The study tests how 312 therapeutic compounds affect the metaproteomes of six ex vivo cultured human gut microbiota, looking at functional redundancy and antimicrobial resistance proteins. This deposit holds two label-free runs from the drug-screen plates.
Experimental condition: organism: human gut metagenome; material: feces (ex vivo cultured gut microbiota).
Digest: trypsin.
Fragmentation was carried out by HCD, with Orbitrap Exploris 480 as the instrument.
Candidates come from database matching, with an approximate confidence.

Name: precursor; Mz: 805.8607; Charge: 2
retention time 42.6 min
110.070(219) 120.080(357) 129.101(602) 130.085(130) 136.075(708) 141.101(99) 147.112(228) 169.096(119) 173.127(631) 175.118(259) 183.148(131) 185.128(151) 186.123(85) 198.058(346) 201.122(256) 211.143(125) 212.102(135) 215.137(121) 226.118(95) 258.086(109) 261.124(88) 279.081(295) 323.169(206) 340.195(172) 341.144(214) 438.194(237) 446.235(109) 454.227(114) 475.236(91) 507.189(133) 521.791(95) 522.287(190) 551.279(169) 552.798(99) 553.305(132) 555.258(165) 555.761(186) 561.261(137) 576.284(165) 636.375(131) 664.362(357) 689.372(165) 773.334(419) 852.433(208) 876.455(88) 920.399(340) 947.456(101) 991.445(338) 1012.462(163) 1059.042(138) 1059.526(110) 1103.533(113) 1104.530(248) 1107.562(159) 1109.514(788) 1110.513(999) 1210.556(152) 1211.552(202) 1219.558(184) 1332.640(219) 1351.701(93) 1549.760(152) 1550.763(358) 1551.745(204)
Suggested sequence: MM[+15.9949]LDLAFPDDEAAR
Conf.: 65%
Alternatives: M[+15.9949]MLDLAFPDDEAAR (prob. 30%)
Peak annotations, taking the likeliest candidate:
  175.118 y1
  446.235 y4
  561.261 y5
  773.334 y7
  920.399 y8
  991.445 y9
  1104.530 y10
  1219.558 y11
  1332.640 y12
  279.081 b2
  507.189 b4
  120.080 imm. F